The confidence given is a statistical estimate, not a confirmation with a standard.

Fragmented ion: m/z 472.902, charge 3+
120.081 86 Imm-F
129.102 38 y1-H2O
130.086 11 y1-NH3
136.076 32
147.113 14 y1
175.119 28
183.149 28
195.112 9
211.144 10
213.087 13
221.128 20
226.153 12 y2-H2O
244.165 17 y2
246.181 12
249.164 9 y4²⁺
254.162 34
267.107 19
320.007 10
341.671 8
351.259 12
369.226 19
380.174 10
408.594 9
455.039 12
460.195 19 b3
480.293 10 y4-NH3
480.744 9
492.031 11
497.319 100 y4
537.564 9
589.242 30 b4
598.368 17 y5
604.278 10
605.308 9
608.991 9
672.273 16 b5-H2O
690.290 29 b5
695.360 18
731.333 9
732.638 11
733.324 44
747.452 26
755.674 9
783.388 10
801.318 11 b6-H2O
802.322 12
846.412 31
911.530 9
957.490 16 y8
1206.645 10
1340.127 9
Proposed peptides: {"(fo)-FFHETETPRPK": "fairly high"}
Intensity explained: 45%; Backbone bonds with an ion: 7 of 10; Protein: NADH dehydrogenase [ubiquinone] 1 alpha subcomplex subunit 6 (Ndufa6, Q9CQZ5); Taxon: Mus musculus; Precursor neutral mass: 1415.684 Da; Stretches of unproven order: F1-H3, P8-R9

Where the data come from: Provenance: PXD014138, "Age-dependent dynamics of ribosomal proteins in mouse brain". Source organism: Mus musculus. Sample conditions: strain: CD-1 IGS. Enzymatic digestion was performed using trypsin. Mass spectrometer used: Orbitrap Fusion.